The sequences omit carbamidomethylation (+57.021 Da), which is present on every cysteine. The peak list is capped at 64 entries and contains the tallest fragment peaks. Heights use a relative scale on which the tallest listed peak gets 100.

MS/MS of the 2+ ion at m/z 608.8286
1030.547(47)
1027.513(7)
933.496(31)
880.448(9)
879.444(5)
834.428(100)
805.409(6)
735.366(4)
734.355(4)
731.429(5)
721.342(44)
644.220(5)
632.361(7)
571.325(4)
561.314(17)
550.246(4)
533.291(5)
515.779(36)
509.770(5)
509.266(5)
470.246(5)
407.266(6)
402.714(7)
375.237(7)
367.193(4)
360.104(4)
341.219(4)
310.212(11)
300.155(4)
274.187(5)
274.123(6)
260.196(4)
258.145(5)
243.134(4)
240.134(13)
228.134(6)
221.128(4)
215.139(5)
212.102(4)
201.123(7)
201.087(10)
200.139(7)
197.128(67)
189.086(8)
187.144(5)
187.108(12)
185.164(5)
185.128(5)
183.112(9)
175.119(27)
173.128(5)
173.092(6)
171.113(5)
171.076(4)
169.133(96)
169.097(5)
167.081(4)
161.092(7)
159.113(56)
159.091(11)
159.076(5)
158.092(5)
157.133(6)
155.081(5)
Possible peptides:
#1 SVPVLCWTVR (0.99)
Precursor mass error: -0.6 ppm
Source protein: Glycerophosphoryl diester phosphodiesterase, putative (SPO3731, Q5LM33)
Location: 221-230
Neutral mass: 1215.643 Da
Order taken from the database: S1-V2
Peak assignments:
158.092  y1-17
159.091  imm W
159.113  a2
169.097  b2-18
169.133  VP-28 internal
173.128  TV-28 internal
175.119  y1
183.112  TV-18 internal
187.108  b2
197.128  VP internal
201.123  TV internal
274.123  LC internal
274.187  y2
310.212  PVL internal
375.237  y3
470.246  PVLC internal
515.779  y8(2+)
561.314  y4
721.342  y5
834.428  y6
933.496  y7
1030.547  y8

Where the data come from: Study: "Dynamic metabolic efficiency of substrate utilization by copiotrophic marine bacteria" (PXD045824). Organisms in this study: Alteromonas macleodii and Ruegeria pomeroyi DSS-3. Recorded for this sample: strain: DSS-3; material: cells; medium: acetate. Protease: trypsin. The instrument in this experiment was Orbitrap Fusion.